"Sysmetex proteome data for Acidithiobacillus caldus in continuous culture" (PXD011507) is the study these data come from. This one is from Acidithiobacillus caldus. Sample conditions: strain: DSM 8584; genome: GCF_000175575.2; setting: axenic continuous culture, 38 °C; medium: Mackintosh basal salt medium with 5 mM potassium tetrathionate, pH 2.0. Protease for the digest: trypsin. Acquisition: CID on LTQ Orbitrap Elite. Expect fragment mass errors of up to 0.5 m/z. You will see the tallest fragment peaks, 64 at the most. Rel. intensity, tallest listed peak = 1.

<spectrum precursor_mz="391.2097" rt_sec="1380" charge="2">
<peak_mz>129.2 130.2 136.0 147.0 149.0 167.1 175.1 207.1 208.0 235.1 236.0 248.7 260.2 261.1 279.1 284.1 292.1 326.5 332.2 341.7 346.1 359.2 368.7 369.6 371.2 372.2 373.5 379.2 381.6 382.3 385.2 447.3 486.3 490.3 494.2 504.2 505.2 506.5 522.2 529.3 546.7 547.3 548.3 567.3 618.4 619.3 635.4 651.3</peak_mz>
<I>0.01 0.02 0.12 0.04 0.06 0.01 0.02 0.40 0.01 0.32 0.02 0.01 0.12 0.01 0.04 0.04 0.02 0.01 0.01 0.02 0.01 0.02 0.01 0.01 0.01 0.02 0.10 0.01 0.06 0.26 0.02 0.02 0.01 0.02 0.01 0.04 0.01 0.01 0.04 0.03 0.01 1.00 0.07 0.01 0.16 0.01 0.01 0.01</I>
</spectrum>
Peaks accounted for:
ion	m/z
y1 +K	147.0
y2 +I	260.2
y5 +GTE	547.3
y6 +A	618.4
b2 +YA	235.1
b5 +GTE	522.2
y5-H2O	529.3
b5-H2O	504.2
a2	207.1
precursor-H2O^2+	382.3
b5-H2O isotope	505.2
y5 isotope	548.3
y6 isotope	619.3
Sequence: YAGTEIK
Estimated confidence: 99%
Modified residues: none; Precursor error: +3.9 ppm; Matched intensity: 75%; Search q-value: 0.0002; Protein match: Co-chaperonin GroES (groES, A0A1E7YR33); Protein positions: 70-76; Protein's organism: Acidithiobacillus caldus; Precursor neutral mass: 780.405 Da; Order not shown by the fragments: G3-E5